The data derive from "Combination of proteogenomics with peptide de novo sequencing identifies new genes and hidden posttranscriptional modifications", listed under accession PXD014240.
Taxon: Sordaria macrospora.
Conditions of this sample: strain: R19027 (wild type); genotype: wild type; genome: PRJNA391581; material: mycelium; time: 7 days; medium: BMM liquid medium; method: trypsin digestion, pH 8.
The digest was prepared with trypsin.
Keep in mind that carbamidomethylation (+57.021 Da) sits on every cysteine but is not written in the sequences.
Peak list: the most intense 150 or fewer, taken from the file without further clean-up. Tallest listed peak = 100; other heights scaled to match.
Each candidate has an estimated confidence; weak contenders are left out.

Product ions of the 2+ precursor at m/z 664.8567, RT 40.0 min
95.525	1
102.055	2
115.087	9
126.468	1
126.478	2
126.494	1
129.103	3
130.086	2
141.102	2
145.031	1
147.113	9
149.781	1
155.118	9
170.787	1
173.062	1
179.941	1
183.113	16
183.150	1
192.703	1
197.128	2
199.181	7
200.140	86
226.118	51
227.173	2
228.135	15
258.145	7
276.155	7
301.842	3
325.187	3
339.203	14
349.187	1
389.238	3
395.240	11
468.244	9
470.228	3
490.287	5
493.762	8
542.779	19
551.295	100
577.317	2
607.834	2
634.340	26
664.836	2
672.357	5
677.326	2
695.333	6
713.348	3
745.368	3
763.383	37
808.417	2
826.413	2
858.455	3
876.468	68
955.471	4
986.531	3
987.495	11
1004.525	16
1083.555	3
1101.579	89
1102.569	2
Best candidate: NLPQLEGSTIEK
Confidence: 99%
Not ruled out: none found
Calculated mass: 1327.6983 Da; Precursor mass error: +0.4 ppm; Intensity explained: 84%; Bonds covered: 11 of 11; Protein match: Transketolase (SMACR_04018, A0A8S8ZPE7); Order taken from the database: none
Assigned peaks:
ion	m/z
Imm-E	102.055
y_1-H2O	129.103
y_1-NH3	130.086
y_1	147.113
a_2	200.140
int. PQ	226.118
b_2	228.135
y_2-H2O	258.145
y_2	276.155
b_3	325.187
int. LPQ	339.203
y_3	389.238
int. PQLE	468.244
y_4	490.287
y_9-H2O++	493.762
y_10-NH3++	542.779
y_10++	551.295
y_5	577.317
y_11++	607.834
y_6	634.340
y_7-H2O	745.368
y_7	763.383
y_8-H2O	858.455
y_8	876.468
y_9-NH3	987.495
y_9	1004.525
y_10	1101.579